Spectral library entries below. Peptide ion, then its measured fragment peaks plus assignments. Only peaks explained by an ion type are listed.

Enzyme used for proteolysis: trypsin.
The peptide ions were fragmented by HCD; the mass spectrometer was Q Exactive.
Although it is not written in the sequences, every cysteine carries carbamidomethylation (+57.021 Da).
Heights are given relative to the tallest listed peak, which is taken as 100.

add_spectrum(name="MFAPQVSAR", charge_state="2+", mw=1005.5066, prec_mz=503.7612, mzs=np.array([104.053, 120.081, 175.119, 251.122, 279.117, 329.188, 350.155, 432.258, 560.316, 657.369, 728.407, 875.479]), intensities=np.array([24.3, 15.1, 14.2, 78.9, 39.8, 58.7, 14.8, 15.0, 16.5, 100.0, 58.3, 17.5]), assignment=["immonium M", "immonium F", "y1", "a2", "b2", "y6²⁺", "b3", "y4", "y5", "y6", "y7", "y8"])
Estimated confidence: confident

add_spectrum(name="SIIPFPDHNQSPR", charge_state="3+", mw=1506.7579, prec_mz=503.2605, mzs=np.array([101.072, 110.072, 120.081, 173.129, 175.119, 201.124, 369.687, 475.726, 549.259, 597.786, 738.367, 950.445]), intensities=np.array([24.8, 81.3, 88.8, 85.8, 24.4, 62.4, 16.9, 100.0, 27.5, 27.7, 24.4, 59.8]), assignment=["immonium Q", "immonium H", "immonium F", "a2", "y1", "b2", "y6²⁺", "y8²⁺", "y9²⁺", "y10²⁺", "y6", "y8"])
Estimated confidence: confident